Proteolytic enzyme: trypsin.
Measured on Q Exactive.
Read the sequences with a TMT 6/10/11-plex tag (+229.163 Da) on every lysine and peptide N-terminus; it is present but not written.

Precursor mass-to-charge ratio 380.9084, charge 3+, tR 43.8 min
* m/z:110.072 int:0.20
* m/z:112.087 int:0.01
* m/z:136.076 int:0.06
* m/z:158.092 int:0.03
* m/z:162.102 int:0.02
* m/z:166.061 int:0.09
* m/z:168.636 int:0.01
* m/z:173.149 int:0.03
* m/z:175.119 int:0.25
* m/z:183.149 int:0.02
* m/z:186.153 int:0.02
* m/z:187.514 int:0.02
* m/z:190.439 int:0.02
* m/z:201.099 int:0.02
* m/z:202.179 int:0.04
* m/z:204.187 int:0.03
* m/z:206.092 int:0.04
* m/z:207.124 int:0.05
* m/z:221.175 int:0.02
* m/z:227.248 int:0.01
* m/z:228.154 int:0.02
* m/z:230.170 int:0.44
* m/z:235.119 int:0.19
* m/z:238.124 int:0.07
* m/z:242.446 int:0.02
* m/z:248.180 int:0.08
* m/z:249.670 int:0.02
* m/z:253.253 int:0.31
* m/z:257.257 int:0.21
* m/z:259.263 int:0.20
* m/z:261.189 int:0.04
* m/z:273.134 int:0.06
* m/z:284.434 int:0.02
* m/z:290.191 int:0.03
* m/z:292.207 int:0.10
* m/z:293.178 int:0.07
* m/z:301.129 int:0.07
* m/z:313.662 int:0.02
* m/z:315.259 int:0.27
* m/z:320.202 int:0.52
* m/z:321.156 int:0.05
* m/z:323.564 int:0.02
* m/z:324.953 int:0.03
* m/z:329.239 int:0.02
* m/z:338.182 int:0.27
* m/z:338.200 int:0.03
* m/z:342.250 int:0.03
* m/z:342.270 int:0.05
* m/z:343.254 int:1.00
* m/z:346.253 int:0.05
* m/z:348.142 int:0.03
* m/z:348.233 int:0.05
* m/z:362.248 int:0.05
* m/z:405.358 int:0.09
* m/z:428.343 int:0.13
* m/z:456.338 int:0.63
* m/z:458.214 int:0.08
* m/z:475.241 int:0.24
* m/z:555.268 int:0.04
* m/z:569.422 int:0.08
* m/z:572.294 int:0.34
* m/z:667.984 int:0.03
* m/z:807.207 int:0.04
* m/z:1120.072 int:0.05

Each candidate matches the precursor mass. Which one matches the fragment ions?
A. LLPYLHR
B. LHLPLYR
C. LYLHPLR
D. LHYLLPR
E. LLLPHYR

Choice E (LLLPHYR). Matched b and y ions stand at 3 for A, 3 for B, 2 for C, 3 for D and 8 for E.

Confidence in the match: 99%
Assignments: 175.12 [y1 +R] | 338.18 [y2 +Y] | 475.24 [y3 +H] | 238.12 [y3^2] | 572.29 [y4 +P] | 343.25 [b1 +L] | 456.34 [b2 +L] | 569.42 [b3 +L] | 158.09 [y1-NH3] | 321.16 [y2-NH3] | 458.21 [y3-NH3] | 555.27 [y4-NH3] | 315.26 [a1] | 428.34 [a2] | 207.12 [PH-CO internal] | 235.12 [PH internal] | 273.13 [HY-CO internal] | 301.13 [HY internal] | 110.07 [imm H] | 112.09 [imm R-NH3] | 136.08 [imm Y] | 230.17 [cleaved tag]